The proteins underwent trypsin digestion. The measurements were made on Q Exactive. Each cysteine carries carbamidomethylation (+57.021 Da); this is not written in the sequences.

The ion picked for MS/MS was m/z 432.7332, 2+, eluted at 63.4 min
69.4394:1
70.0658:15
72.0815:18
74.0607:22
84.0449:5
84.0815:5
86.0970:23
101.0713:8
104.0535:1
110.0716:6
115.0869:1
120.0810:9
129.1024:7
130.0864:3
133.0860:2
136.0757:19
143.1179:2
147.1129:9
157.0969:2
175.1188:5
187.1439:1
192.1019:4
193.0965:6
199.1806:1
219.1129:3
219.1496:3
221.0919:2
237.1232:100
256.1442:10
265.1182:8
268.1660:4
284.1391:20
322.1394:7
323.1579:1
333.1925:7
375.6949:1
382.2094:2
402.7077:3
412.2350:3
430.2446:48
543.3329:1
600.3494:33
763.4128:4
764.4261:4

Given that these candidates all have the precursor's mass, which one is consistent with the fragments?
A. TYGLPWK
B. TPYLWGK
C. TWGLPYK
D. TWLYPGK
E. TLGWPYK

TYGLPWK, choice A.

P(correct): 0.99
Fragment matches: 70.0658 immonium P | 74.0607 a(1) | 84.0815 immonium K-17 | 86.0970 immonium L/I | 129.1024 y(1)-18 | 130.0864 y(1)-17 | 136.0757 immonium Y | 147.1129 y(1) | 193.0965 internal YG-28 | 221.0919 internal YG | 237.1232 a(2) | 256.1442 internal PW-28 | 265.1182 b(2) | 268.1660 internal GLP | 284.1391 internal PW | 322.1394 b(3) | 333.1925 y(2) | 382.2094 y(6)^2 | 412.2350 y(3)-18 | 430.2446 y(3) | 543.3329 y(4) | 600.3494 y(5) | 763.4128 y(6)